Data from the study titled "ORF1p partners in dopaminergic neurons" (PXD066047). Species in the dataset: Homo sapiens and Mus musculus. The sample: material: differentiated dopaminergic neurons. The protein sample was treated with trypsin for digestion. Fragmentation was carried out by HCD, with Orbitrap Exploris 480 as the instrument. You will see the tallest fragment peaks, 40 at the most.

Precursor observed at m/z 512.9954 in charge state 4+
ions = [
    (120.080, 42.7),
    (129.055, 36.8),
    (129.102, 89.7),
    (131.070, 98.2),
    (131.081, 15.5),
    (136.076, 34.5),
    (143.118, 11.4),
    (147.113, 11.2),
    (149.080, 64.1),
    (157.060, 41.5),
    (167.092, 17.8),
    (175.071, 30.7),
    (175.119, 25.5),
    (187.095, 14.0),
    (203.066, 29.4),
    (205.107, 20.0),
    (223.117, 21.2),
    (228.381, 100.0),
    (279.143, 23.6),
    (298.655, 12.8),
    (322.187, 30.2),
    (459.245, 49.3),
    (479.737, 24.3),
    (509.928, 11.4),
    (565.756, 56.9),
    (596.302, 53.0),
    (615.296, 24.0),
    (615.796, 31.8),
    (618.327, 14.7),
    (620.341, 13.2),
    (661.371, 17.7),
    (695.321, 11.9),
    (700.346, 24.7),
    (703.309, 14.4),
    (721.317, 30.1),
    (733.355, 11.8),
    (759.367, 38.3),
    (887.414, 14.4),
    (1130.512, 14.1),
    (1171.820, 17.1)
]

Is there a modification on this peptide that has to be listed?
Negative.

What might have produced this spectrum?
SDDGFKAVVGDAQYHHFR (0.99)

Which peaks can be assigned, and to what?
120.080 immonium F, 136.076 immonium Y, 175.071 a2, 175.119 y1, 203.066 b2, 298.655 y4^2, 322.187 y2, 459.245 y3, 479.737 y7^2, 509.928 y13^3, 565.756 y9^2, 596.302 y4, 615.296 y10^2, 615.796 y10^2 iso1, 700.346 y12^2, 703.309 b7-18, 721.317 b7, 759.367 y5, 887.414 y6, 1130.512 y9

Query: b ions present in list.
b2 and b7.

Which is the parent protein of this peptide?
Galectin-7 (LGALS7, P47929, Homo sapiens), residues 94 to 111.

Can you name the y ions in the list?
y1, y2, y3, y4, y5, y6, y7, y9, y10, y12 and y13.